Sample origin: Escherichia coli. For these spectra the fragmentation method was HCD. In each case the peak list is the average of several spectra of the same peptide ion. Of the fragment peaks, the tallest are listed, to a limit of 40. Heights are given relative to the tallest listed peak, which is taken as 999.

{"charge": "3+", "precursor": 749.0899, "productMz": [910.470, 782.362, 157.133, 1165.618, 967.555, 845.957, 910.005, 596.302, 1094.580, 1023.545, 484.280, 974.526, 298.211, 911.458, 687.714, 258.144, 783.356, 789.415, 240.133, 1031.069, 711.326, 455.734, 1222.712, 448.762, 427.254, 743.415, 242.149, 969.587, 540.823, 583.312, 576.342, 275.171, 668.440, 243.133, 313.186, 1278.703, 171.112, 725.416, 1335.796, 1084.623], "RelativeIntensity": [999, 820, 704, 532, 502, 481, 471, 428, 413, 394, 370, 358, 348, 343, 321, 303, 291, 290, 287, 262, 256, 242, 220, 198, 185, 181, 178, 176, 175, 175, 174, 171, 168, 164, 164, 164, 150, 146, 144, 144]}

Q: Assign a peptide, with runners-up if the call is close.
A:
- ALLEKLNNALAAIKADGTYQK	99%

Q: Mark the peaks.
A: a2 at 157.133; int. LE at 243.133; y2-NH3 at 258.144; y2 at 275.171; b3 at 298.211; b4 at 427.254; b8++ at 448.762; y8++ at 455.734; b9++ at 484.280; b10++ at 540.823; b11++ at 576.342; y11++ at 583.312; y5 at 596.302; y19+++ at 687.714; y6 at 711.326; y20+++ at 725.416; prec-NH3+++ at 743.415; y7 at 782.362; y7 iso1 at 783.356; y15++ at 789.415; y16++ at 845.957; y17++ at 910.005; b9 at 967.555; y18++ at 974.526; y9 at 1023.545; y19++ at 1031.069; y10 at 1094.580; y11 at 1165.618; b12 at 1222.712; y12 at 1278.703; b13 at 1335.796